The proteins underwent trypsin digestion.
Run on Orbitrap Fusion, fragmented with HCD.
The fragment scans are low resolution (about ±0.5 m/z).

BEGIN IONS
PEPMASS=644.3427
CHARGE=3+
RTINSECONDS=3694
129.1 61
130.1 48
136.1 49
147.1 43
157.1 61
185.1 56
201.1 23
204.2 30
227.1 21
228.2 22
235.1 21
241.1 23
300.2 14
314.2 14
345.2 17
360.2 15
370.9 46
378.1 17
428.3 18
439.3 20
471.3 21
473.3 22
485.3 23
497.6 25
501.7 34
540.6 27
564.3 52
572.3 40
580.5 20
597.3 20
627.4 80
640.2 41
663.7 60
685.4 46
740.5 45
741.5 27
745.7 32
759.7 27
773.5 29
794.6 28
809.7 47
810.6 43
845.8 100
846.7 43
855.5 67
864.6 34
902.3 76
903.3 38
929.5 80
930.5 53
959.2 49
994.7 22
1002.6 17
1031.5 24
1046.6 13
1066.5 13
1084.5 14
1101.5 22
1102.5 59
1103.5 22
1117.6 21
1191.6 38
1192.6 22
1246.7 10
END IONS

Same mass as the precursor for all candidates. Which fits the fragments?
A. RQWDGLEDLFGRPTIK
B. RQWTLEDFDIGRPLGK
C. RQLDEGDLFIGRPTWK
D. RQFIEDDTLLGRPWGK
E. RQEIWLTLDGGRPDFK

Choose B, RQWTLEDFDIGRPLGK. Matched b and y fragment ions: 4 for A, 19 for B, 2 for C, 4 for D and 3 for E.

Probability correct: 99%
Fragment assignments: 129.1 (a1 or y1-H2O), 147.1 (y1), 204.2 (y2), 300.2 (y3-NH3), 314.2 (y6(2+)), 370.9 (y7(2+)), 428.3 (y8(2+)), 471.3 (b3), 501.7 (y9(2+)), 572.3 (b4), 627.4 (y6), 685.4 (b5), 740.5 (y7), 741.5 (y7 M+1), 759.7 (b12(2+)), 855.5 (y8), 864.6 (b14(2+)), 929.5 (b7), 930.5 (b7 M+1), 1002.6 (y9), 1117.6 (y10), 1191.6 (b9), 1192.6 (b9 M+1), 1246.7 (y11)